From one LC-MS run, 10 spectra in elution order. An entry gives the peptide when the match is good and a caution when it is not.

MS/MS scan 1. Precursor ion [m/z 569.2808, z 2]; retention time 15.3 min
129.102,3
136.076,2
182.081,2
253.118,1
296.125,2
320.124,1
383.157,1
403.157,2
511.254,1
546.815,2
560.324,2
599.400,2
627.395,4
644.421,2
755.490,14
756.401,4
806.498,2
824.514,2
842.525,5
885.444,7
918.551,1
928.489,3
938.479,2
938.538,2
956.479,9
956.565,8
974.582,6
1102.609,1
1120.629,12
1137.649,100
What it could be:
* VKREQDEAY	85%
* something else	15%
Modifications: none
Molecular formula: C48H76N14O18
Mass error: +0.7 ppm
Neutral mass: 1136.547 Da
Ion assignments:
956.479 → b8
885.444 → b7
756.401 → b6
928.489 → a8
182.081 → y1
136.076 → imm(Y)
253.118 → y2
Further peaks fit a co-eluting peptide: RKAASLKSNY, 2+, precursor 569.32. Ions: y2 296.125, y3 383.157, y4 511.254, b6 627.395, b7 755.490, b8 842.525, b9 956.565

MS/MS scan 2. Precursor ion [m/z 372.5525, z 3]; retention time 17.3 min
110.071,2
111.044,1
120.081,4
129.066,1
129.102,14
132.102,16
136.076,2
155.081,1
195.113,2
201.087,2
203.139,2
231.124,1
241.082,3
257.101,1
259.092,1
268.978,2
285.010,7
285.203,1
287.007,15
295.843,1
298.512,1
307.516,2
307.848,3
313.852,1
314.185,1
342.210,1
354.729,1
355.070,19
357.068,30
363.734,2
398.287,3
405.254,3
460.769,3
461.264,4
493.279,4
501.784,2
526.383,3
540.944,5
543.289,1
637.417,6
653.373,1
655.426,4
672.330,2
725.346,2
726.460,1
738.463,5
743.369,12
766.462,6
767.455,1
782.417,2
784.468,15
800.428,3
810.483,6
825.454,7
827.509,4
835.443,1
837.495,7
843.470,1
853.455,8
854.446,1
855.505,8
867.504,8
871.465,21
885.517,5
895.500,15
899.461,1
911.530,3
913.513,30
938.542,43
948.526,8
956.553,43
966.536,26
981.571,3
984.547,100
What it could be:
* LKRKEEEAL	99%
Modifications: none
Molecular formula: C48H86N14O16
Mass error: +0.9 ppm
Neutral mass: 1114.636 Da
Ion assignments:
984.547 → b8
956.553 → a8
913.513 → b7
966.536 → b8-H2O
132.102 → y1
895.500 → b7-H2O
784.468 → b6
766.462 → b6-H2O
637.417 → b5-H2O
885.517 → a7
655.426 → b5
241.082 → EE-H2O internal
526.383 → b4
398.287 → b3
203.139 → y2
501.784 → y8++
201.087 → EA internal
259.092 → EE internal
285.203 → KR internal
543.289 → RKEE internal

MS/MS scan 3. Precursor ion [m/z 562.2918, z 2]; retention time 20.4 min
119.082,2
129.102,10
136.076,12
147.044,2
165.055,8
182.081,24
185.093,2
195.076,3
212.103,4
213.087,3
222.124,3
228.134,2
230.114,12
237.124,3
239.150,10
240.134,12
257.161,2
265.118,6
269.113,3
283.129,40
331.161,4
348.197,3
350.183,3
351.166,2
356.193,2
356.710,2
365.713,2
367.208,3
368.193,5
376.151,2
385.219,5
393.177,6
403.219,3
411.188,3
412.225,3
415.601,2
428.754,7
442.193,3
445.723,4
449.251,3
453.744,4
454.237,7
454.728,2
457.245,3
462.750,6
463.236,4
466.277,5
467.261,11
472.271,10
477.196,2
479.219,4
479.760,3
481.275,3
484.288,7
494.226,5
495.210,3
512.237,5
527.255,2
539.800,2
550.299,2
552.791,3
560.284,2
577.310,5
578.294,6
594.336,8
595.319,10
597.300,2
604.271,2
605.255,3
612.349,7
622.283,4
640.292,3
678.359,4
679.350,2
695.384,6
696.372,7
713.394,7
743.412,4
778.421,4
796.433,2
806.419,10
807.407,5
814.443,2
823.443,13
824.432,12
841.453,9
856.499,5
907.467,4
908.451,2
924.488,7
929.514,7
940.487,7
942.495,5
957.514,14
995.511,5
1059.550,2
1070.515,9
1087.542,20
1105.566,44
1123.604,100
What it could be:
* QKQVQTQTY	99%
Modifications: none
Molecular formula: C48H78N14O17
Mass error: +1.9 ppm
Neutral mass: 1122.569 Da
Ion assignments:
283.129 → y2
182.081 → y1
823.443 → b7-H2O
136.076 → imm(Y)
824.432 → b7-NH3
230.114 → QT internal
240.134 → b2-NH3
467.261 → b4-NH3
595.319 → b5-NH3
239.150 → b2-H2O
841.453 → b7
594.336 → b5-H2O
484.288 → b4
924.488 → b8-H2O
713.394 → b6
612.349 → b5
696.372 → b6-NH3
462.750 → b8-H2O++
695.384 → b6-H2O
265.118 → y2-H2O
393.177 → y3-H2O
494.226 → y4-H2O
995.511 → y8
385.219 → b3
466.277 → b4-H2O
942.495 → b8
368.193 → b3-NH3
512.237 → y4
463.236 → b8-NH3++
331.161 → TQT internal
622.283 → y5-H2O
212.103 → QT-H2O internal
411.188 → y3
348.197 → b6-H2O++
412.225 → b7-H2O++
640.292 → y5
495.210 → y4-NH3
367.208 → b3-H2O
356.193 → QVQ internal
257.161 → b2
228.134 → QV internal

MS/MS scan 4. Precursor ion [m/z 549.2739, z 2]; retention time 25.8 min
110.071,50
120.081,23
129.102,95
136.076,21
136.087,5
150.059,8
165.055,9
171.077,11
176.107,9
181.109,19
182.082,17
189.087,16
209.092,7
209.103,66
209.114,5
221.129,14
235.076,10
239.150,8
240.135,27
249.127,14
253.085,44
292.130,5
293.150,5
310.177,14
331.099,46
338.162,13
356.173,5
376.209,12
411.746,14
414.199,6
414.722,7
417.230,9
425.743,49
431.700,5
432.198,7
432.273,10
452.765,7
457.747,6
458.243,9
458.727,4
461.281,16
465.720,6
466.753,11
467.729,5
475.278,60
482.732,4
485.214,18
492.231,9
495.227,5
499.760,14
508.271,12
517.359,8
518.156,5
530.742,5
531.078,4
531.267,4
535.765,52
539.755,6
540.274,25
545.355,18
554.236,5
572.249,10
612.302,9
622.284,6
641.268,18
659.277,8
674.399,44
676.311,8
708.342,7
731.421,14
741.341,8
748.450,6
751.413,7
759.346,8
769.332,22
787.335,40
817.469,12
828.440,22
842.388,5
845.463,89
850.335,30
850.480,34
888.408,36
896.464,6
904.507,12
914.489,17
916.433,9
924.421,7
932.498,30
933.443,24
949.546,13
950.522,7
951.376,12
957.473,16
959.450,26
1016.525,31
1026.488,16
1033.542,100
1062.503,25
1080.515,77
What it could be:
* RKFLEGNSM[+15.9949]	99%
Modifications: oxidation on M9
Molecular formula: C46H76N14O15S
Mass error: -0.3 ppm
Neutral mass: 1096.533 Da
Ion assignments:
845.463 → b7
674.399 → b5
253.085 → y2
932.498 → b8
540.274 → precursor-H2O++
120.081 → imm(F)
828.440 → b7-NH3
545.355 → b4
914.489 → b8-H2O
189.087 → y2-CH4SO
731.421 → b6
817.469 → a7
904.507 → a8
466.753 → b8++
432.273 → b3
235.076 → y2-H2O
458.243 → b8-NH3++
517.359 → a4
414.722 → b7-NH3++
924.421 → y8-NH3
457.747 → b8-H2O++
414.199 → LEGN internal
Further peaks fit a co-eluting peptide: HAFESSQKY, 2+, precursor 548.76. Ions: y1 182.082, b2 209.103, y2 310.177, b3 356.173, b4 485.214, b5 572.249, y5 612.302, b6 659.277, y6 741.341, b7 787.335, y7 888.408, y8 959.450

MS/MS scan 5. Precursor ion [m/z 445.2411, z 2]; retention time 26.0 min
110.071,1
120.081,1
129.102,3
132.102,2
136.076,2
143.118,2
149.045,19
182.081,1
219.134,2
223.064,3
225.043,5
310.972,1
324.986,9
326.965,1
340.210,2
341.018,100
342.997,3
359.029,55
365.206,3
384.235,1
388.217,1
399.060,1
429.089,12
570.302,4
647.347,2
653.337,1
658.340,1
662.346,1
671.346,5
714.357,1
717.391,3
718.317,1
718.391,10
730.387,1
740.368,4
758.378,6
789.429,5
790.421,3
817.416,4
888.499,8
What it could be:
* VQRADTSL	90%
Modifications: none
Molecular formula: C36H64N12O14
Mass error: +1.3 ppm
Neutral mass: 888.468 Da
Ion assignments:
758.378 → b7
671.346 → b6
570.302 → b5
740.368 → b7-H2O
219.134 → y2
132.102 → y1
662.346 → y6
653.337 → b6-H2O
730.387 → a7
384.235 → b3

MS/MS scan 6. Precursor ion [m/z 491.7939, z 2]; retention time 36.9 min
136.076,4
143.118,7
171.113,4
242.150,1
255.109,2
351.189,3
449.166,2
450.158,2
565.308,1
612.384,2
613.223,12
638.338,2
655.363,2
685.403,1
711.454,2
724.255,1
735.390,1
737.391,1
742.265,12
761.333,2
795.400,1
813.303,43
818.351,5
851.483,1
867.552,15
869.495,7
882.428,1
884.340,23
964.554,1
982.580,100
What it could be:
* DRVAGRPVL	90%
Modifications: none
Molecular formula: C42H75N15O12
Mass error: +1.3 ppm
Neutral mass: 981.573 Da
Ion assignments:
982.580 → precursor
867.552 → y8
655.363 → b6
711.454 → y7
638.338 → b6-NH3
612.384 → y6
255.109 → b2-NH3
851.483 → b8
735.390 → b7-NH3

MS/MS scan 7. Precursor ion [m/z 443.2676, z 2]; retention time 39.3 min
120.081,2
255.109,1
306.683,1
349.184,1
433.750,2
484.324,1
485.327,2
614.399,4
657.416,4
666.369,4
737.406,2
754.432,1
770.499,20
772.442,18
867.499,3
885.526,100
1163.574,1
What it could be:
* DRALRAAL	99%
Modifications: none
Molecular formula: C37H68N14O11
Mass error: +1.6 ppm
Neutral mass: 884.521 Da
Ion assignments:
885.526 → precursor
770.499 → y7
666.369 → b6-NH3
614.399 → y6
737.406 → b7-NH3
255.109 → b2-NH3
754.432 → b7
306.683 → b5++

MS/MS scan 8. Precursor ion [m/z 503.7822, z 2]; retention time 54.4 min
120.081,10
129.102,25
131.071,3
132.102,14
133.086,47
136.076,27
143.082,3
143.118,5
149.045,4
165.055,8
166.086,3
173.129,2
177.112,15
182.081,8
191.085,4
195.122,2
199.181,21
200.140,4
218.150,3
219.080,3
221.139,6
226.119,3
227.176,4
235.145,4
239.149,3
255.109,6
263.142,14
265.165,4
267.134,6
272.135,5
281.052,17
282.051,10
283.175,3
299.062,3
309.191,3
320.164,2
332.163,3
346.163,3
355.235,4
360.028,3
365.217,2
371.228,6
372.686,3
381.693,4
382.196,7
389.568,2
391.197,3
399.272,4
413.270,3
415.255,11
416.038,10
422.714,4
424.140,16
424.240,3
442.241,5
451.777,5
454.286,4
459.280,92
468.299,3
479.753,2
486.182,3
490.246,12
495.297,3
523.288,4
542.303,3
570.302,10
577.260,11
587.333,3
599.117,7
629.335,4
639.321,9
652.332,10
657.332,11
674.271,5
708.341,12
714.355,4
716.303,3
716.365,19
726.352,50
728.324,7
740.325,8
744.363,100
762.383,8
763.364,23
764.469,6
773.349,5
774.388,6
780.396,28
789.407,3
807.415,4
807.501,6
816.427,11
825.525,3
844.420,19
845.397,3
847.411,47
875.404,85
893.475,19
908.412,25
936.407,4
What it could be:
* ILQEGTFKA	90%
Modifications: none
Molecular formula: C46H75N11O14
Mass error: +0.3 ppm
Neutral mass: 1005.550 Da
Ion assignments:
780.396 → y7
763.364 → y7-NH3
199.181 → a2
893.475 → y8
652.332 → y6
120.081 → imm(F)
762.383 → y7-H2O
381.693 → y7-H2O++
523.288 → y5
355.235 → b3
200.140 → y2-H2O
227.176 → b2
218.150 → y2
365.217 → y3
Further peaks fit a co-eluting peptide: DRLGQSSML, 2+, precursor 503.75. Ions: y1 132.102, y2 263.142, b2 272.135, b4 442.241, b5 570.302, b6 657.332, b7 744.363, b8 875.404

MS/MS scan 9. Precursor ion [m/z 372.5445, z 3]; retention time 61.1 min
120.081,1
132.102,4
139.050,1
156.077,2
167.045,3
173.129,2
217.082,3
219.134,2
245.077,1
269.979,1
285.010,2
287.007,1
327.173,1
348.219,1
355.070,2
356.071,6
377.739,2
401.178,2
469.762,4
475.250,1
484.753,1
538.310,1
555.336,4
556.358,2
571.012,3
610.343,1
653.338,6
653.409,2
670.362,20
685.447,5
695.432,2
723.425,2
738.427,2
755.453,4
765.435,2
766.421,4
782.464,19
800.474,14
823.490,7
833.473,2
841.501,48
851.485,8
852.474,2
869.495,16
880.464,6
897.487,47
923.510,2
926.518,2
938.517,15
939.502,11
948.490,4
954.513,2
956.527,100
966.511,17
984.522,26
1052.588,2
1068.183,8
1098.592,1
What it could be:
* DERLRINSL	99%
Modifications: none
Molecular formula: C46H82N16O16
Mass error: +2.0 ppm
Neutral mass: 1114.612 Da
Ion assignments:
956.527 → a8
897.487 → b7
984.522 → b8
670.362 → b5
966.511 → b8-H2O
869.495 → a7
880.464 → b7-NH3
653.338 → b5-NH3
555.336 → ERLR internal
132.102 → y1
766.421 → b6-NH3
217.082 → a2
219.134 → y2
765.435 → b6-H2O
401.178 → b3
327.173 → b5-NH3++
245.077 → b2

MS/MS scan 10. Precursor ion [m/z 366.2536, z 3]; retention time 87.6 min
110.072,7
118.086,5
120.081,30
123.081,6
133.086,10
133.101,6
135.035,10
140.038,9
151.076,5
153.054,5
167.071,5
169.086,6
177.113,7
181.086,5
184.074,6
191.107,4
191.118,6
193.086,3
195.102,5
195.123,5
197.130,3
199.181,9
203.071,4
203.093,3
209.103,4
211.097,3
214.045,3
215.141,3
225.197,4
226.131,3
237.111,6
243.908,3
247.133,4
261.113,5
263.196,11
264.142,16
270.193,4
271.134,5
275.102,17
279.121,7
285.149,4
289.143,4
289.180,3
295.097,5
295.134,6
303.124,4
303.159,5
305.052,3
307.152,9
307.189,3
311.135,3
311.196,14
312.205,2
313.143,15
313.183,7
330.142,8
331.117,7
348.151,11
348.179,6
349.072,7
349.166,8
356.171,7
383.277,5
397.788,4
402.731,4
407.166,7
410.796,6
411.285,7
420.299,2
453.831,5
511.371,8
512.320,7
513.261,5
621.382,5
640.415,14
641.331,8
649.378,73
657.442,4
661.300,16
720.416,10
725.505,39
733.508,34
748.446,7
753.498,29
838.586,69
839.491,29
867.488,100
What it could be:
* RLLKEIILV	80%
* RLLKLEILV	5%
Neutral mass: 1095.739 Da
Ion assignments (best match):
725.505 → a6
753.498 → b6
640.415 → b5
511.371 → b4
383.277 → b3
118.086 → y1
270.193 → b2

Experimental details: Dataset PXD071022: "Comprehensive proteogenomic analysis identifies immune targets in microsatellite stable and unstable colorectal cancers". The sample was obtained from Homo sapiens. Recorded for this sample: material: primary tumor tissue (colon); clinical group: colorectal adenocarcinoma; extract: HLA class I peptides (W6/32 immunoprecipitation). The peptides were analyzed without enzymatic digestion. Instrument: Orbitrap Ascend.